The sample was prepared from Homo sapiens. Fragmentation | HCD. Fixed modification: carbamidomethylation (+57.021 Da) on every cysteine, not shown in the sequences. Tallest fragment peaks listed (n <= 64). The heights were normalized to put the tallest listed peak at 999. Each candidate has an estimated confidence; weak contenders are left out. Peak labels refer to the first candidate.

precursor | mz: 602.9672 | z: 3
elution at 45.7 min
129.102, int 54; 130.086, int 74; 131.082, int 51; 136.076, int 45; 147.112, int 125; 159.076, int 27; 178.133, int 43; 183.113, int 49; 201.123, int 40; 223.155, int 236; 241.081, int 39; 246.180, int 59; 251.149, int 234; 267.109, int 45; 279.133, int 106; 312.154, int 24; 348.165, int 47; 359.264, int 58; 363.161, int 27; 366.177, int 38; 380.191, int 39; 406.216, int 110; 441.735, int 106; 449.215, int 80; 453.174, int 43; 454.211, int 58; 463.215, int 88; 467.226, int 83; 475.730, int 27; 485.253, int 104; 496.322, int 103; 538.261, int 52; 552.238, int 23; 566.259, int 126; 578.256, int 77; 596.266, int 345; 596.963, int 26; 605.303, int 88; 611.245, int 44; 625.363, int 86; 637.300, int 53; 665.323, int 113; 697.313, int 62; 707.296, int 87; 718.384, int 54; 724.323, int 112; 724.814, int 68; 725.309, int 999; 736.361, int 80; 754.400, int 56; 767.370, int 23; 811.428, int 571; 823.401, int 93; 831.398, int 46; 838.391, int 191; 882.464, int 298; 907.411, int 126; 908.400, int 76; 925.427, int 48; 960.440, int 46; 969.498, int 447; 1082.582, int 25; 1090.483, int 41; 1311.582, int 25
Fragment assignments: y1 (147.112), y2 (246.180), y3 (359.264), y4 (496.322), y5 (625.363), y6 (754.400), y7 (811.428), y7(2+) (406.216), y8 (882.464), y8(2+) (441.735), y9 (969.498), y9(2+) (485.253), y10 (1082.582), b2 (251.149), b3 (366.177), b4 (467.226), b5 (596.266), b6 (725.309), b6(2+) (363.161), b7 (838.391), b8 (925.427), b8(2+) (463.215), b13(2+) (724.814), y1-H2O (129.102), y1-NH3 (130.086), b3-H2O (348.165), b4-H2O (449.215), b5-H2O (578.256), b6-H2O (707.296), b8-H2O (907.411), b8-H2O(2+) (454.211), a2 (223.155), a6 (697.313), precursor-H2O(3+) (596.963), SA-CO internal (131.082), SA internal (159.076), LS-H2O internal (183.113), LS internal (201.123), EH internal (267.109), EHL internal (380.191), GEEH internal (453.174)
Possible identities:
  HIDTEELSAGEEHLVK, probability 99%
PTMs: none
Formula: C77H123N21O29
Error: +0.1 ppm
From protein: KIF-binding protein (KIFBP, Q96EK5)
Precursor neutral mass: 1805.880 Da
Order not fixed by the main ion series: H1-I2